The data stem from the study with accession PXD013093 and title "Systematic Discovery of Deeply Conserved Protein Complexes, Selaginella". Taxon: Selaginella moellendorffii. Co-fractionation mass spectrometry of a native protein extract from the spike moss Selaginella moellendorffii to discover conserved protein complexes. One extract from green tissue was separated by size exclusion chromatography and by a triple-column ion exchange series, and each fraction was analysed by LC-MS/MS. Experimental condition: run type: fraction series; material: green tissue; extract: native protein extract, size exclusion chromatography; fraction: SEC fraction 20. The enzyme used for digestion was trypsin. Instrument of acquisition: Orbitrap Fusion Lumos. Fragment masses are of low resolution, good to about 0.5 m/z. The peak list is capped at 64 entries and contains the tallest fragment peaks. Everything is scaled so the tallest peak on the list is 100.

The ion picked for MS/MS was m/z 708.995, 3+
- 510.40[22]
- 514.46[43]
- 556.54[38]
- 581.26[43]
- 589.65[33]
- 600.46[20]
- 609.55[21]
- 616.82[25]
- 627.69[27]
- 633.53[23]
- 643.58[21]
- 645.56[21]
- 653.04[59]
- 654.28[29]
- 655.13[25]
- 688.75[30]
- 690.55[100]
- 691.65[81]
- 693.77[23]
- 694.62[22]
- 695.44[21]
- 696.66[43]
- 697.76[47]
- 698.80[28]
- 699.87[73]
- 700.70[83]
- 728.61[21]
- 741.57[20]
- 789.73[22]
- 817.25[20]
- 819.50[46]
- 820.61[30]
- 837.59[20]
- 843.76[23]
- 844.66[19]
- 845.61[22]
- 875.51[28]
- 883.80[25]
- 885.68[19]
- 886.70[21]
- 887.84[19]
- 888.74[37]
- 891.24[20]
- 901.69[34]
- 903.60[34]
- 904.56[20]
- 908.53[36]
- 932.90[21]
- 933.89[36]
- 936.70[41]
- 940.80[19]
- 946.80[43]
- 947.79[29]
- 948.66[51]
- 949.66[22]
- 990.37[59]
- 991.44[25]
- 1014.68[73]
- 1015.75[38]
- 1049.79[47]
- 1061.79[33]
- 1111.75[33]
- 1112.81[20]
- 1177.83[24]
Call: LQQTEDWLYEEGEDEIK
Confidence: strong, 90%
Modifications: none
Molecular formula: C93H137N21O36
Theoretical neutral mass: 2123.9535 Da
Share of listed intensity explained: 32%
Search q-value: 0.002
Order not fixed by the main ion series: L1-E5, D6-W7, E13-E15
Assignments:
m/z 633.53: y5
m/z 690.55: y6
m/z 819.50: y7
m/z 948.66: y8
m/z 1111.75: y9
m/z 556.54: y9^2
m/z 600.46: b5
m/z 901.69: b7
m/z 1014.68: b8
m/z 1177.83: b9
m/z 589.65: b9^2
m/z 933.89: b15^2
m/z 990.37: b16^2
m/z 820.61: y7 iso1
m/z 949.66: y8 iso1
m/z 1015.75: b8 iso1
m/z 1112.81: y9 iso1